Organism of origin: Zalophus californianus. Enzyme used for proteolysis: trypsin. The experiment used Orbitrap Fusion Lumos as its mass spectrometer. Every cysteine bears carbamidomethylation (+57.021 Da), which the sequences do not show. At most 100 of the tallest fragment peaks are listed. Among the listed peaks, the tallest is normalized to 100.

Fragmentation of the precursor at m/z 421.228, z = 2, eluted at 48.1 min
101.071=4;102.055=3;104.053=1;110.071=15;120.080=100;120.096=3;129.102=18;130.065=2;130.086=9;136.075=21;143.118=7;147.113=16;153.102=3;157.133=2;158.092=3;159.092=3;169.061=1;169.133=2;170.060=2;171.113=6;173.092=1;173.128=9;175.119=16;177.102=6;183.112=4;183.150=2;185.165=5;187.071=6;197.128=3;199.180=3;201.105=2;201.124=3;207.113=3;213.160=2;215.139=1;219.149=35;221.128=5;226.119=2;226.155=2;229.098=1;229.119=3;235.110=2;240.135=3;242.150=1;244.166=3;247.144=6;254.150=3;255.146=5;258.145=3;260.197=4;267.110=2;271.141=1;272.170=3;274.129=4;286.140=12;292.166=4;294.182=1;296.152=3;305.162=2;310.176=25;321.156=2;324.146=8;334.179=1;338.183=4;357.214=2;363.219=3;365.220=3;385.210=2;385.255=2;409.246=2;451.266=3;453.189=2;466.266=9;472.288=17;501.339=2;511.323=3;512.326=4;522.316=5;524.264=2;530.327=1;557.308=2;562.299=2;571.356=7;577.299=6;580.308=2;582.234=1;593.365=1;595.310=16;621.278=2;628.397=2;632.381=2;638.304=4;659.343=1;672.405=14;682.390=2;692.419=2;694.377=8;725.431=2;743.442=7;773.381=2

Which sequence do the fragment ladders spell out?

The precursor appears at m/z 421.228 with charge 2+; its neutral mass is 840.441 Da.

y ladder from the C-terminus, baseline water + proton = 19.018:
y1 147.113: +128.095 = K
y2 310.176: +163.063 = Y
y3 409.246: +99.070 = V
y4 466.266: +57.020 = G
y5 595.310: +129.044 = E
y6 694.377: +99.067 = V
Step from the last y ion to MH+: 147.07 = F

Matched to FVEGVYK, 840.438 Da calc.

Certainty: very strong
Peak assignments: {"F immonium": 120.080, "a2": 219.149, "y2": 310.176, "Y immonium": 136.075, "y1-H2O": 129.102, "y5": 595.310, "y1": 147.113, "int. VEG": 286.140, "y4": 466.266, "y1-NH3": 130.086, "y6": 694.377, "int. EG": 187.071, "y5-H2O": 577.299, "b2": 247.144, "y2-H2O": 292.166, "int. VE-CO": 201.124, "E immonium": 102.055, "int. VE": 229.119, "int. VEGV": 385.210, "y3": 409.246, "int. EG-H2O": 169.061}